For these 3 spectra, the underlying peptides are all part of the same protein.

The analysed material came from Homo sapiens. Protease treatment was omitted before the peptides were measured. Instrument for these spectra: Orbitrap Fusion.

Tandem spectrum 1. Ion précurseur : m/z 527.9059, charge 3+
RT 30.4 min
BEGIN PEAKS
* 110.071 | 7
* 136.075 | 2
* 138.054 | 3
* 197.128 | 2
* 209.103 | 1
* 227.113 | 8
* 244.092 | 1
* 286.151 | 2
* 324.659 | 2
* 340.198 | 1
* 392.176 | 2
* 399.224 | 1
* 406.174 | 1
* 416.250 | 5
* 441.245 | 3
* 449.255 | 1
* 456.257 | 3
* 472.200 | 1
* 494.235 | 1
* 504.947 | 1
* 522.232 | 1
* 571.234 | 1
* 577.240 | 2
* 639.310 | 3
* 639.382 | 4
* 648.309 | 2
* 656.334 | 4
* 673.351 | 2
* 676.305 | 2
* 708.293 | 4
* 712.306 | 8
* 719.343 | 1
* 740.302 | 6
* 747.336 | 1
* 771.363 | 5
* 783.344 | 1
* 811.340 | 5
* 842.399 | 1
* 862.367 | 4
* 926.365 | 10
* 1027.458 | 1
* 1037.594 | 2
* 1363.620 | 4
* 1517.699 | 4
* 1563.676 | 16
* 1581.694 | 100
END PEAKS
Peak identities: y2 227.113, y3 340.198, y4 441.245, y6 656.334, y7 771.363, y8 842.399, y12 1363.620, b5 577.240, b6 740.302, b7 811.340, b7^2 406.174, b8 926.365, b10^2 571.234, y2-H2O 209.103, y6-NH3 639.310, y9-H2O^2 494.235, b4-H2O 472.200, b6-CH4SO 676.305, b8-CH4SO 862.367, a6 712.306, a7 783.344, precursor-NH3^3 522.232, precursor 1581.694, imm. H 110.071, imm. Y 136.075
ID: AM[+15.9949]DRSYADQSTLHA
Confidence: 99%

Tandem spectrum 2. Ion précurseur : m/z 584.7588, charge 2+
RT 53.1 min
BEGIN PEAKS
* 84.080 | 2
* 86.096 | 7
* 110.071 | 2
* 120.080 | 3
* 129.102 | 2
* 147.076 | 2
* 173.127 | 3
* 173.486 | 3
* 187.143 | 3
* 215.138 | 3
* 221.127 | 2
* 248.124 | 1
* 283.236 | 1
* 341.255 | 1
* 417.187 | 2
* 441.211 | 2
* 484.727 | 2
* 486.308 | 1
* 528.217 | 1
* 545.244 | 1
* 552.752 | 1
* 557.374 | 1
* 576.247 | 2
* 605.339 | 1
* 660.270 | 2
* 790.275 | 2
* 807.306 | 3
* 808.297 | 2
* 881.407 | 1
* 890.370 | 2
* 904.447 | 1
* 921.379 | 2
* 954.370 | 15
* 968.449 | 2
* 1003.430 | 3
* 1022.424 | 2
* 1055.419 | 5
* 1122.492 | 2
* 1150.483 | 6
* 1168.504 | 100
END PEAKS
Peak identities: y3 417.187, y4 545.244, y5 660.270, y6 807.306, y7 954.370, y8 1055.419, y8^2 528.217, b2 215.138, b8 1003.430, y6-NH3 790.275, y7-CH4SO 890.370, a2 187.143, precursor-NH3^2 576.247, precursor 1168.504, imm. L/I 86.096, imm. H 110.071, imm. F 120.080
ID: ITFM[+15.9949]DQHNF
Confidence: 99%

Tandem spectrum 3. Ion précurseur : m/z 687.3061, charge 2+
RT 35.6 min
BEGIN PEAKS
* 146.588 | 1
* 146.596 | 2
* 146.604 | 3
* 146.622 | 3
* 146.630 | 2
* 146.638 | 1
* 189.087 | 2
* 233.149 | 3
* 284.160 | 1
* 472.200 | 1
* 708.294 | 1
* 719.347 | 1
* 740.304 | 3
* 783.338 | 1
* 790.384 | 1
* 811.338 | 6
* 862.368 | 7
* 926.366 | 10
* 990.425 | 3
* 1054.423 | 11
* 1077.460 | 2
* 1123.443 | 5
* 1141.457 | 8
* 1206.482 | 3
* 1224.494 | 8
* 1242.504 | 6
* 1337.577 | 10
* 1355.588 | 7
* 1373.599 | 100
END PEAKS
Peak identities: y2 233.149, b6 740.304, b7 811.338, b8 926.366, b9 1054.423, b10 1141.457, b11 1242.504, b4-H2O 472.200, b8-CH4SO 862.368, b9-CH4SO 990.425, b10-CH4SO 1077.460, b10-H2O 1123.443, b11-H2O 1224.494, precursor 1373.599
ID: AM[+15.9949]DRSYADQSTL
Confidence: 99%

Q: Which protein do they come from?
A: Receptor-type tyrosine-protein phosphatase kappa (PTPRK, Q15262).

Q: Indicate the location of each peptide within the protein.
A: AMDRSYADQSTL (800-811), AMDRSYADQSTLHA (800-813), ITFMDQHNF (819-827).

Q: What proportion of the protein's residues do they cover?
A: Coverage 2% (23/1439 residues).